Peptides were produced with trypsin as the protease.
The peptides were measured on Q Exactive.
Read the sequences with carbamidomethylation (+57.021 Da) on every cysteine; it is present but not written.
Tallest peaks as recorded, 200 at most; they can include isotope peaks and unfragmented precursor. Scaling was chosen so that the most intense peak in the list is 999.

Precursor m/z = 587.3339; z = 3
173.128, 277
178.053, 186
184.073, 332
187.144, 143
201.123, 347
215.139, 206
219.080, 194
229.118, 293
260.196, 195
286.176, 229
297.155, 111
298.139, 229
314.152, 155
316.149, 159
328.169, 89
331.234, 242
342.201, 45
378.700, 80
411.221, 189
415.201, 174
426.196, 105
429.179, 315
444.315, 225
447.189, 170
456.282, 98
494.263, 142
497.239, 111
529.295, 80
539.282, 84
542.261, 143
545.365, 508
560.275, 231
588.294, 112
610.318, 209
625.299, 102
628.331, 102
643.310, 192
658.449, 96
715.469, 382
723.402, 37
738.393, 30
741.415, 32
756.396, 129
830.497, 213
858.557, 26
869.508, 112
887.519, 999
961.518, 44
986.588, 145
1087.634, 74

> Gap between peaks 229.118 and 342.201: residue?
Gap: 113.083 | Match: leucine or isoleucine (L/I) | Residue mass: 113.084

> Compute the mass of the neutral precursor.
1758.980 Da, the result of (m/z minus 1.00728) times 3.

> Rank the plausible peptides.
1) IDLSMLTVGDGLTLAIK 0.99

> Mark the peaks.
260.196 y2+ | 331.234 y3+ | 444.315 y4+ | 545.365 y5+ | 658.449 y6+ | 715.469 y7+ | 830.497 y8+ | 887.519 y9+ | 986.588 y10+ | 1087.634 y11+ | 229.118 b2+ | 342.201 b3+ | 560.275 b5+ | 869.508 y9-H2O+ | 411.221 b4-H2O+ | 542.261 b5-H2O+ | 756.396 b7-H2O+ | 201.123 a2+ | 187.144 internal LT-CO | 215.139 internal LT | 219.080 internal SM | 286.176 internal TLA | 298.139 internal DLS-H2O | 316.149 internal DLS | 447.189 internal DLSM

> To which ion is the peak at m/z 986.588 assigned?
You are looking at y10+ at m/z 986.588, which corresponds to the last 10 residues (VGDGLTLAIK), charge 1+.

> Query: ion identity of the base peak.
m/z: 887.519 | Ion: y9+ | Description: the last 9 residues (GDGLTLAIK), charge 1+

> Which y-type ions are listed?
y2, y3, y4, y5, y6, y7, y8, y9, y10 and y11.